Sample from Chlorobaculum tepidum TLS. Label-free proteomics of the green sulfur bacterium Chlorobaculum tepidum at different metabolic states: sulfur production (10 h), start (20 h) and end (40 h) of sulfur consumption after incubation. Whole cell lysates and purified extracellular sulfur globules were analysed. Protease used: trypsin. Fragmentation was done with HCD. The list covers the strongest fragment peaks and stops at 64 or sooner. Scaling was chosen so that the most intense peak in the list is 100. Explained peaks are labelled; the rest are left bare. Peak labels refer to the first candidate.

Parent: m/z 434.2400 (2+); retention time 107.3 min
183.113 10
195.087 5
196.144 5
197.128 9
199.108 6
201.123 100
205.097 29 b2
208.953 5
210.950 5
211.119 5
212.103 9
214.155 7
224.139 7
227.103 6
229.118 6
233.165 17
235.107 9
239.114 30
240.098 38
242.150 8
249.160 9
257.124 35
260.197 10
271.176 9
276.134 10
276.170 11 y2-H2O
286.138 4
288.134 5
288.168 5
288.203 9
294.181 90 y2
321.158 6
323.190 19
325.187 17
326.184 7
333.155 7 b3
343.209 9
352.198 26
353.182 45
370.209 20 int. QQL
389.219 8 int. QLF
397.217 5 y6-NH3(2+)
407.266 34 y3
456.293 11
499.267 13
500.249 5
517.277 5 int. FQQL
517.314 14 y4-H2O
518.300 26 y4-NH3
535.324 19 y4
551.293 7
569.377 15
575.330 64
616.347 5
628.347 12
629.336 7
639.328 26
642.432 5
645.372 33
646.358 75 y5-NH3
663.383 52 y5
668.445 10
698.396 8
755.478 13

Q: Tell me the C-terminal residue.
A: Lysine, i.e. K.

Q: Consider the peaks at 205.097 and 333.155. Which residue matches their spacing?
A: Delta = 128.058; match: glutamine (Q) (residue mass 128.059).

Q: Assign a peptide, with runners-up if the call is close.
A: GFQQLFK
Confidence in the match: 99%
Probable co-eluting peptide: LSVLLPAR (2+, m/z 434.78): 201.123 = b2, 343.209 = y3, 456.293 = y4, 569.377 = y5, 668.445 = y6, 755.478 = y7